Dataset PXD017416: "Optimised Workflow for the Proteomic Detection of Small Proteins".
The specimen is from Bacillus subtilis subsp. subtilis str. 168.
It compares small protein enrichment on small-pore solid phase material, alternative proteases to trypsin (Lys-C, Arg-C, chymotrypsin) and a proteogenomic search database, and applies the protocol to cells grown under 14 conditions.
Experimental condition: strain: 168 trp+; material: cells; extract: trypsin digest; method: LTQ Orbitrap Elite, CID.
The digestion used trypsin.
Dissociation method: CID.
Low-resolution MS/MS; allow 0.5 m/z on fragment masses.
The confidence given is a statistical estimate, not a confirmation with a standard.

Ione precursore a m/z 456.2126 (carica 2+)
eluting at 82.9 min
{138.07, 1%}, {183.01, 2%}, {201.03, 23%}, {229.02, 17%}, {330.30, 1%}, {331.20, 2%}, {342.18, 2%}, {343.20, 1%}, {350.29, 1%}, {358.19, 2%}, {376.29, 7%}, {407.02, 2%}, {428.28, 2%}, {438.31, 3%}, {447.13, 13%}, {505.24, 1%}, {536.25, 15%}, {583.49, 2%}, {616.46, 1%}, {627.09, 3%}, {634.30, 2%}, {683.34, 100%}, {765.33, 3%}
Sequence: DLFEEMK
Certainty: 99%
Other possibilities: none close
Elemental formula: C40H62N8O14S | Calculated monoisotopic mass: 910.4106 Da | Matched intensity: 90% | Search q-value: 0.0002 | From protein: Chaperone protein HtpG (htpG, P46208) | Position in protein: 511-517 | Taxon: Bacillus subtilis | Measured neutral mass: 910.411 Da | Residues the ladder does not order: D1-L2
Peak assignments:
| m/z | ion |
|---|---|
| 201.03 | a2 |
| 229.02 | b2 |
| 358.19 | b3-H2O |
| 376.29 | b3 |
| 407.02 | y3 |
| 447.13 | precursor-H2O++ |
| 505.24 | b4 |
| 536.25 | y4 |
| 634.30 | b5 |
| 683.34 | y5 |
| 765.33 | b6 |